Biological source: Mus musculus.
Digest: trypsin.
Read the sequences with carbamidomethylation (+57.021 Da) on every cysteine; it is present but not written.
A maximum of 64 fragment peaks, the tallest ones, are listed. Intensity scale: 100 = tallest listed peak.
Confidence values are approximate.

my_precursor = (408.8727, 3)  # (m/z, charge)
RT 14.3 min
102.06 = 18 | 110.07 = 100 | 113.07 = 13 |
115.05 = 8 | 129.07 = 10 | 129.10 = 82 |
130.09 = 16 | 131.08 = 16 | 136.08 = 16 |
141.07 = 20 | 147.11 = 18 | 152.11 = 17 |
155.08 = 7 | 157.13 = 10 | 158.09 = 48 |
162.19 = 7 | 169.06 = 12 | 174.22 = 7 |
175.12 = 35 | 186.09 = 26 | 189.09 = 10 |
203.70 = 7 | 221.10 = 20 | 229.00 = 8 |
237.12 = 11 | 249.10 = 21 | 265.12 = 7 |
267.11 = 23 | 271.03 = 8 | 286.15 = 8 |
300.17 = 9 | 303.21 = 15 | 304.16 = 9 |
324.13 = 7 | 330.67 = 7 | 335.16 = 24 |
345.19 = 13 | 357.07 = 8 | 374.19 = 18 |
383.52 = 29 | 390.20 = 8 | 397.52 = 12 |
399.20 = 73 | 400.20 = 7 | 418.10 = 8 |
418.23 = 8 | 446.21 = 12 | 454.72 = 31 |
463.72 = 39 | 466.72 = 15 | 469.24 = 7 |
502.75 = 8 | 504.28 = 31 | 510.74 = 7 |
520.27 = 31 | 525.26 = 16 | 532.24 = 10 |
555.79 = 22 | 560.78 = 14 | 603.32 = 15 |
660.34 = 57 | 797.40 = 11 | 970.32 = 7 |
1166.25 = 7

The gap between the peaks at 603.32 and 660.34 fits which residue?
That is a gap of 57.02, so it matches glycine (G) (residue mass 57.02).

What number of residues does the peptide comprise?
11 residues in total.

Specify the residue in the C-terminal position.
The residue is lysine (K).

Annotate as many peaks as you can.
102.06 is imm(E) | 110.07 is imm(H) | 115.05 is int. GG | 129.10 is y1-H2O | 130.09 is y1-NH3 | 147.11 is y1 | 152.11 is y2 2+ | 158.09 is a2 | 169.06 is b2-NH3 | 186.09 is b2 | 249.10 is int. EH-H2O | 267.11 is int. EH | 303.21 is y2 | 324.13 is int. EHG | 390.20 is y7-H2O 2+ | 399.20 is y7 2+ | 454.72 is y8-H2O 2+ | 463.72 is y8 2+ | 520.27 is y9 2+ | 555.79 is y10 2+ | 603.32 is y5 | 660.34 is y6 | 797.40 is y7

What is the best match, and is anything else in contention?
NALEHGGQDRK - secure

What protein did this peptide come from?
Serine/threonine-protein phosphatase 6 regulatory subunit 2 (Ppp6r2, Q8R3Q2), residues 643 to 653.

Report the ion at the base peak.
m/z 110.07 represents imm(H), namely the immonium ion of histidine.

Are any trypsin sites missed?
1 in total, after R10.